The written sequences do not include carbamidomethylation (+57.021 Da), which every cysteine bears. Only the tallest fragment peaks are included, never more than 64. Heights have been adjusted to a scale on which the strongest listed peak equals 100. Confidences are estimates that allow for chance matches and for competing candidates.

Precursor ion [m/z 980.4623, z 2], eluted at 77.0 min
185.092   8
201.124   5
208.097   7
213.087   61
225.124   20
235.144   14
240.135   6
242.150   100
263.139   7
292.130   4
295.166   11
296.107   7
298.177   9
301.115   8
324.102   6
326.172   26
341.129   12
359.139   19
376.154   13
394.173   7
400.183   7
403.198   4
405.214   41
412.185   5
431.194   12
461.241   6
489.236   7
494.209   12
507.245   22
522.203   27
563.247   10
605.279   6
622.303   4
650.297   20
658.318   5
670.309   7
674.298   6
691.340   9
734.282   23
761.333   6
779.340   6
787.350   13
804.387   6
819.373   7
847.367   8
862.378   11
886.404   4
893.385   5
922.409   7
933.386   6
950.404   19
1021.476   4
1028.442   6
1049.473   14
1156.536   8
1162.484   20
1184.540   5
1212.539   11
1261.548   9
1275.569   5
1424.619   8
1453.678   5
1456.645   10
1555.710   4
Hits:
* LQYVGNEKPTCYPDIY: 99%
PTMs: only the fixed ones; Formula: C89H130N20O28S; Monoisotopic mass: 1958.9084 Da; Precursor error: +0.8 ppm; Matched intensity: 49%; Cleavages seen: 8 of 15; Measured neutral mass: 1958.910 Da; Order not shown by the fragments: L1-Q2, G5-E7, P9-C11, P13-D14, I15-Y16
What each peak is:
- b2-NH3, 225.124
- b2, 242.150
- y2, 295.166
- internal-GNE, 301.115
- internal-PDI, 326.172
- internal-PTC-H2O, 341.129
- internal-PTC, 359.139
- internal-YPD, 376.154
- internal-VGNE, 400.183
- b3, 405.214
- y4-H2O, 489.236
- y4, 507.245
- internal-PTCY, 522.203
- b6-NH3, 658.318
- y5, 670.309
- internal-PTCYPD, 734.282
- b7, 804.387
- y8, 1028.442
- y9, 1156.536
- b12, 1453.678
- y12, 1456.645
- y13, 1555.710

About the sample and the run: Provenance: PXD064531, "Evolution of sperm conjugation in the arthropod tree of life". Experimental condition: organism: Cuerna striata; material: spermatostyles (pooled from several males); extract: SDS-PAGE gel slice, in-gel tryptic digest; fraction: gel slice 4. Proteolysis was carried out with trypsin. Acquired on Orbitrap Fusion Lumos.